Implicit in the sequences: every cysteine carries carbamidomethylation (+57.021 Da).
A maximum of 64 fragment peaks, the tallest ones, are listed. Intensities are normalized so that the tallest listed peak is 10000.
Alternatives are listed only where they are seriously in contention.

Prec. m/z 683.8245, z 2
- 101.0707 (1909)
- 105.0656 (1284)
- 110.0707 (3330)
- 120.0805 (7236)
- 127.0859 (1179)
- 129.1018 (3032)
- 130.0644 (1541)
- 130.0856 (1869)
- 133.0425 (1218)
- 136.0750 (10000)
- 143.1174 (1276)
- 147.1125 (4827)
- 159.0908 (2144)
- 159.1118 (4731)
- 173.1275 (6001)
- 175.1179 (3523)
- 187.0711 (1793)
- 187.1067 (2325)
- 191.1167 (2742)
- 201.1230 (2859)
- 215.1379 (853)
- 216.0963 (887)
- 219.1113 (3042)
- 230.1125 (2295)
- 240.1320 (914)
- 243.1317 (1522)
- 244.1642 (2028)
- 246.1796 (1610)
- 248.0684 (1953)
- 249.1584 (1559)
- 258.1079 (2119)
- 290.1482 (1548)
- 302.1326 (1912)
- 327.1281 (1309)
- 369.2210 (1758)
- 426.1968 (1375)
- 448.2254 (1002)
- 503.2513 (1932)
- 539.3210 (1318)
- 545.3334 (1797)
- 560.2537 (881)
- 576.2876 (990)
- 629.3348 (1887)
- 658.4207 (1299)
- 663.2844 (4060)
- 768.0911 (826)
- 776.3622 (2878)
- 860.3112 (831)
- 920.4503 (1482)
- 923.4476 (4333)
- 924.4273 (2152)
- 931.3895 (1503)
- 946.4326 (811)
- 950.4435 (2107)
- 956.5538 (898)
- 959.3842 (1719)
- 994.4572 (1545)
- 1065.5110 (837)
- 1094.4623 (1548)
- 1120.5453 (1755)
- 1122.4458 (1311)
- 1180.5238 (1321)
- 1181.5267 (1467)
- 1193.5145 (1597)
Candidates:
1. SVDAAFICPGSSR (secure)
Modified residues: only the fixed ones | Monoisotopic mass: 1365.6347 Da | Mass error: -0.2 ppm | Bonds covered: 8 of 12 | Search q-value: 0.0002 | Observed mass: 1365.634 Da
Peak labels: Imm-F (120.0805); a2 (159.1118); y8 (923.4476); y6 (663.2844); y1 (175.1179); y7 (776.3622); b2 (187.1067); DAA internal (258.1079); y5 (503.2513); b3 (302.1326); AAF internal (290.1482); y9 (994.4572); y11 isotope (1181.5267); b5-H2O (426.1968); y11 (1180.5238); Imm-C(cam) (133.0425); y10 (1065.5110)

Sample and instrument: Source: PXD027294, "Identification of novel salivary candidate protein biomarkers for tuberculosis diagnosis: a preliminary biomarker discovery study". The sample material stems from Homo sapiens. Recorded for this sample: material: saliva. The peptides result from digestion with trypsin. Recorded with HCD fragmentation (instrument: Q Exactive).